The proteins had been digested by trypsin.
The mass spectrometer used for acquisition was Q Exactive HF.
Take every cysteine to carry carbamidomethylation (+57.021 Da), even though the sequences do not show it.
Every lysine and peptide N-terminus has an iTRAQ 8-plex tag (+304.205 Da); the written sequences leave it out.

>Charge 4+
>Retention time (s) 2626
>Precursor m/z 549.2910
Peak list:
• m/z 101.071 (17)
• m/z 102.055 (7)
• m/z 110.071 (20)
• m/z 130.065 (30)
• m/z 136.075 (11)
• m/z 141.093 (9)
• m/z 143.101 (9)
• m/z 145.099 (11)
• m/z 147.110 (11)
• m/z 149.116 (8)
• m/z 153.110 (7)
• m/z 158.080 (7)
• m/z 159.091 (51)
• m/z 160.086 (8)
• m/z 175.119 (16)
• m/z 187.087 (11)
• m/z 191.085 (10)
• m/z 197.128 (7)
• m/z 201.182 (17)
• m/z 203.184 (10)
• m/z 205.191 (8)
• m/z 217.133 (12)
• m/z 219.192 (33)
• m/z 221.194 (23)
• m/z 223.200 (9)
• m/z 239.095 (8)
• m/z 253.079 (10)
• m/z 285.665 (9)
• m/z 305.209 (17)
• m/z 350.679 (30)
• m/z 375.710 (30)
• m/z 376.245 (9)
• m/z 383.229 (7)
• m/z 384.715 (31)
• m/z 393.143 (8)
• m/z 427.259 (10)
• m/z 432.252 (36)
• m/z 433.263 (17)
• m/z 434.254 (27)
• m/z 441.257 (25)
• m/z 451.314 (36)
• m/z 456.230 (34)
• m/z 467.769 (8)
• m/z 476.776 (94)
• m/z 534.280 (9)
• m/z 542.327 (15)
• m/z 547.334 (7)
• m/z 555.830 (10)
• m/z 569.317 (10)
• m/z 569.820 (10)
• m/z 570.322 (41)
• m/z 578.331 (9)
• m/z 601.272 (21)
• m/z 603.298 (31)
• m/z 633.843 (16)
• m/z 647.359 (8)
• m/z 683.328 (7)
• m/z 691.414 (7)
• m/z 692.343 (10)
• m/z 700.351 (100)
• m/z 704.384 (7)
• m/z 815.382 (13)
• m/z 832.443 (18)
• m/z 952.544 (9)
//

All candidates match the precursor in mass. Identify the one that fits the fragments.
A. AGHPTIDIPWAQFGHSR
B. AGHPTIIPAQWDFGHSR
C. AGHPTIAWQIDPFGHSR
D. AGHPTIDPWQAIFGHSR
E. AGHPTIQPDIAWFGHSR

(C)
b and y ion matches: 8 for A, 8 for B, 15 for C, 8 for D and 8 for E.

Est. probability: 99%
Assigned peaks: Q immonium (101.07), H immonium (110.07), W immonium (159.09), y1 (175.12), b3^2 (285.67), intact tag (305.21), y6^2 (350.68), b5-H2O^2 (375.71), b1 (376.25), b5^2 (384.72), b6-H2O^2 (432.25), b2 (433.26), b6^2 (441.26), y4 (456.23), b7-H2O^2 (467.77), b7^2 (476.78), a3 (542.33), b8^2 (569.82), b3 (570.32), y5 (603.30), b9^2 (633.84), y6-NH3 (683.33), y6 (700.35), y7 (815.38), b7 (952.54)